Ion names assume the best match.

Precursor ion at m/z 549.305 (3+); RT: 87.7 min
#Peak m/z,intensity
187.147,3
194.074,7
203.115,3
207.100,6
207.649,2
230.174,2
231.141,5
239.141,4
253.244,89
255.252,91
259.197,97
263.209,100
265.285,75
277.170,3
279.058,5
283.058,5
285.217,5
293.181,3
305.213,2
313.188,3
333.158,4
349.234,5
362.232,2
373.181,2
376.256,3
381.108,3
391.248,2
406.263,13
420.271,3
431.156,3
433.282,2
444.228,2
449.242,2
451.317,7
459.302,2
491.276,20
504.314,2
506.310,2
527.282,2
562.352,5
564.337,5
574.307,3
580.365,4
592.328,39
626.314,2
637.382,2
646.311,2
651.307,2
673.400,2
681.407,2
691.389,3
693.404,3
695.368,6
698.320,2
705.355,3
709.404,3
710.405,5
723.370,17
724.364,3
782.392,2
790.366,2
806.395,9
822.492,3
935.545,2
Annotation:
305.213: tag ion
376.256: b1
451.317: y1
491.276: b2
562.352: y2-H2O
564.337: a3
574.307: b3-H2O
580.365: y2
592.328: b3
691.389: y3-H2O
705.355: b4-H2O
709.404: y3
723.370: b4
806.395: b5-H2O
822.492: y4
Plausible peptides:
- [TMTpro]-ADTMTLEEK[TMTpro] (near certain)
Modified residues: a TMTpro tag on the N-terminus and a TMTpro tag on K9
Chemical formula: C58[13C]14H122N12[15N]4O24S
Calculated mass: 1644.8890 Da
Explained intensity: 18%
Backbone bonds with an ion: 8 of 8
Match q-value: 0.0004
Species: Cricetulus griseus
Measured neutral mass: 1644.893 Da
Residues the ladder does not order: none

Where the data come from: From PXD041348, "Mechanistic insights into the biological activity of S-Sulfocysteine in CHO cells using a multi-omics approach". This sample is of Cricetulus griseus origin. Experimental condition: run type: fraction series; strain: CHO-K1 GS; material: cells; extract: tryptic peptides, high pH reversed-phase fraction; fraction: fraction 1. Protease used: trypsin. Instrument used: timsTOF Pro.